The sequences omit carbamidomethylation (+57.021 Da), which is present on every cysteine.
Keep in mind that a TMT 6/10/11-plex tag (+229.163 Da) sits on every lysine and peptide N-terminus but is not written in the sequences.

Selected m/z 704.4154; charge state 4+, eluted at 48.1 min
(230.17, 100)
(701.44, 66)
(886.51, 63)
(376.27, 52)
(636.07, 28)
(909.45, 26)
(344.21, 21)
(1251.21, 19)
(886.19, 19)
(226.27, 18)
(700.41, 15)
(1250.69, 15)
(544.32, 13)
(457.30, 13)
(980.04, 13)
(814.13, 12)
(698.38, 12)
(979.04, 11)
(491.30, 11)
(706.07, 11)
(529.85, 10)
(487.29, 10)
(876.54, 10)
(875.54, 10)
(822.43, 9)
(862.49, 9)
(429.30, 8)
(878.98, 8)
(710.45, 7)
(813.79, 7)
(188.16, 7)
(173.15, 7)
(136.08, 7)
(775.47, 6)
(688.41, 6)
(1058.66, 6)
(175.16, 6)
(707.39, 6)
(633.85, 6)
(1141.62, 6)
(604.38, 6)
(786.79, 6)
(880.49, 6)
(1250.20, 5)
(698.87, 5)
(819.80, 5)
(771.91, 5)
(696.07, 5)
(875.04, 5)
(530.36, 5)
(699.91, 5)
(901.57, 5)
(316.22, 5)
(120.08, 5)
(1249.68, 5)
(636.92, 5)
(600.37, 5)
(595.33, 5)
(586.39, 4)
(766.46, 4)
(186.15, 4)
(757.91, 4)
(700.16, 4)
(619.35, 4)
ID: NISYSDKEFTIKPLDK
Confidence: 99%
Calculated monoisotopic mass: 2813.6350 Da | Precursor mass error: -0.9 ppm | Intensity explained: 59% | Backbone bonds with an ion: 14 of 15 | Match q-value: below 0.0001 | Organism: Homo sapiens | Precursor neutral mass: 2813.632 Da
Ion assignments:
(230.17, 100) tag ion
(701.44, 66) y4
(886.51, 63) ?
(376.27, 52) y1
(636.07, 28) y10(3+)
(909.45, 26) b6
(344.21, 21) b1
(1251.21, 19) ?
(886.19, 19) ?
(226.27, 18) ?
(700.41, 15) ?
(1250.69, 15) ?
(544.32, 13) b3
(457.30, 13) b2
(980.04, 13) ?
(814.13, 12) b15(3+) 13C
(698.38, 12) b8(2+)
(979.04, 11) ?
(491.30, 11) y2
(706.07, 11) ?
(529.85, 10) y5(2+)
(487.29, 10) ?
(876.54, 10) ?
(875.54, 10) ?
(822.43, 9) b10(2+)
(862.49, 9) ?
(429.30, 8) a2
(878.98, 8) b11(2+)
(710.45, 7) y8(2+)
(813.79, 7) b15(3+)
(188.16, 7) ?
(173.15, 7) ?
(136.08, 7) immonium Y
(775.47, 6) ?
(688.41, 6) ?
(1058.66, 6) ?
(175.16, 6) ?
(707.39, 6) b4
(633.85, 6) b7(2+)
(1141.62, 6) ?
(604.38, 6) y3
(786.79, 6) y14(3+)
(880.49, 6) ?
(1250.20, 5) ?
(698.87, 5) ?
(819.80, 5) ?
(771.91, 5) b9(2+)
(696.07, 5) ?
(875.04, 5) ?
(530.36, 5) ?
(699.91, 5) p-H2O(4+)
(901.57, 5) ?
(316.22, 5) a1
(120.08, 5) immonium F
(1249.68, 5) b7-NH3
(636.92, 5) y7(2+)
(600.37, 5) ?
(595.33, 5) ?
(586.39, 4) y6(2+)
(766.46, 4) y9-NH3(2+)
(186.15, 4) ?
(757.91, 4) ?
(700.16, 4) p-NH3(4+)
(619.35, 4) ?

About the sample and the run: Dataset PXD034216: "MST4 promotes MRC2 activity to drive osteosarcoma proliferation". The sample derives from Homo sapiens. Sample details: strain: SaOS-2; material: osteosarcoma cells; tmt mix: MST4 overexpression and empty vector control, three replicates each. Protease for the digest: trypsin. Peptides were fragmented with HCD and the spectra were recorded on Orbitrap Fusion.